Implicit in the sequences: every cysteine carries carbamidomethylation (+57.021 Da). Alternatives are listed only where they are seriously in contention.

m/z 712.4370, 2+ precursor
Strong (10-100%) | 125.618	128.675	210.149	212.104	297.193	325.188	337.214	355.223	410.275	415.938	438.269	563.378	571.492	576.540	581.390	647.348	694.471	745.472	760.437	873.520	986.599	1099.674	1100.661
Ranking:
* GPGLIILIPFIDR (confidence 0.99)
Mods: none; Mass error: -0.3 ppm; Bond coverage: 6 of 12; Protein match: Stomatin-like protein, putative protease (NVIE_029810, A0A060HP38); Protein positions: 56-68; Protein's organism: Nitrososphaera viennensis; Observed mass: 1422.859 Da; Order taken from the database: G1-G3, P9-R13
Peak assignments:
* 212.104 = b3
* 297.193 = a4
* 325.188 = b4
* 410.275 = a5
* 438.269 = b5
* 647.348 = y5
* 760.437 = y6
* 873.520 = y7
* 986.599 = y8
* 1099.674 = y9

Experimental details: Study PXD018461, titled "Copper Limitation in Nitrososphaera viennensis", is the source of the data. Organism: Nitrososphaera viennensis EN76. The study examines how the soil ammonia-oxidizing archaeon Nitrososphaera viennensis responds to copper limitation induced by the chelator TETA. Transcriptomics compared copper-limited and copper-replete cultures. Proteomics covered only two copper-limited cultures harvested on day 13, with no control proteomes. Conditions of this sample: strain: EN76; material: cells; treatment: copper limitation (TETA chelator); time: 13 days; extract: TRIzol protein extract. enzyme=trypsin. The instrument used was Q Exactive Plus. Where isotope peaks gave a fragment's charge, it was converted to its singly charged m/z.